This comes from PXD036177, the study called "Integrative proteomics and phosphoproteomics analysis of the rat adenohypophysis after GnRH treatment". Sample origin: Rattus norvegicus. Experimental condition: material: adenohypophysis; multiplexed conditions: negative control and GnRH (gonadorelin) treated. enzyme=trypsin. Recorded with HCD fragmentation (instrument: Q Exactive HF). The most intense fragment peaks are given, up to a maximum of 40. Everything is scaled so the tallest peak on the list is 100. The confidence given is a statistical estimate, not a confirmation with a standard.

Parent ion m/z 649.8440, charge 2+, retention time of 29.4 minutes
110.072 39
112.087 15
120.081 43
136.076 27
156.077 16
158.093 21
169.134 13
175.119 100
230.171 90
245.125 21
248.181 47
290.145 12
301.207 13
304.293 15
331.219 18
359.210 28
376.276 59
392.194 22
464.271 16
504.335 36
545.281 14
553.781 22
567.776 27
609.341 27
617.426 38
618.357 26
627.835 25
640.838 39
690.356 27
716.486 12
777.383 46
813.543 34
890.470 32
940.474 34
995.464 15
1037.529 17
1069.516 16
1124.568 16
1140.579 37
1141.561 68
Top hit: [TMT6plex]-ETTESIFSR
Confidence: 0.99
Modifications: a TMT 6/10/11-plex tag on the N-terminus; Precursor mass error: +1.4 ppm; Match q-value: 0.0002; From protein: Microtubule-actin cross-linking factor 1 (Macf1, D3ZHV2); Position in protein: 2017-2025; Neutral mass: 1297.673 Da; Order not shown by the fragments: T2-E4
Annotated peaks:
mz,ion
112.087,Imm-R-NH3
120.081,Imm-F
158.093,y1-NH3+
175.119,y1+
230.171,intact tag
245.125,y2-NH3+
331.219,a1+
359.210,b1+
392.194,y3-NH3+
609.341,y5+
640.838,p-H2O++
690.356,b4+
777.383,b5+
890.470,b6+
940.474,y8+
1037.529,b7+
1124.568,b8+